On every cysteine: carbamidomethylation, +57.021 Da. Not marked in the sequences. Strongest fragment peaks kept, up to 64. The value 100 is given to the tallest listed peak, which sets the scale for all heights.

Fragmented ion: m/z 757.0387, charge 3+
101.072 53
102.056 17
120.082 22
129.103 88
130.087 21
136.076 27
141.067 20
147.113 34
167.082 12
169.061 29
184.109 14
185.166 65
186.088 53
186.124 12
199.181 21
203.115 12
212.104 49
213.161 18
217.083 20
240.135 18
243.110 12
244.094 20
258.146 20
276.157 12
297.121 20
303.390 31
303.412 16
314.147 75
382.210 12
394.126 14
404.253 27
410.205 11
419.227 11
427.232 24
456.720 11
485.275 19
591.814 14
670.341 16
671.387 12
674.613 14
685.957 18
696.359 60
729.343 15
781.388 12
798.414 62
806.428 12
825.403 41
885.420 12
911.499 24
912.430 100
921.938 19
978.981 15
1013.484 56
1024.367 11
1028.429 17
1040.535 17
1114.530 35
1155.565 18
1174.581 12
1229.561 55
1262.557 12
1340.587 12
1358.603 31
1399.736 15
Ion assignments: [(147.113, "y1"), (276.157, "y2"), (404.253, "y3"), (696.359, "y5"), (825.403, "y6"), (912.430, "y7"), (456.720, "y7^2+"), (1013.484, "y8"), (1114.530, "y9"), (1229.561, "y10"), (1358.603, "y11"), (921.938, "y15^2+"), (186.088, "b2"), (314.147, "b3"), (427.232, "b4"), (798.414, "b7"), (911.499, "b8"), (1040.535, "b9"), (1155.565, "b10"), (129.103, "y1-18"), (130.087, "y1-17"), (258.146, "y2-18"), (1340.587, "y11-18"), (169.061, "b2-17"), (297.121, "b3-17"), (410.205, "b4-17"), (781.388, "b7-17"), (217.083, "internal DT"), (243.110, "internal NQ"), (244.094, "internal DQ"), (485.275, "internal QIKD"), (101.072, "Imm-Q"), (102.056, "Imm-E"), (136.076, "Imm-Y")]
Likeliest peptide: ANQIKDQIEDTTSEYEKEK
P(correct): 0.99
Other contenders: none close
Explained intensity: 68%; Bonds covered: 14 of 18; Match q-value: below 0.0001; Protein's organism: Drosophila melanogaster; Order taken from the database: A1-N2, K5-Q7, Y15-E16

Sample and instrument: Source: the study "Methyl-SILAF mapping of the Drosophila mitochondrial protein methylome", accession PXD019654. The origin of the sample is Drosophila melanogaster. Protein cleavage by trypsin. Note that fragmentation was by HCD.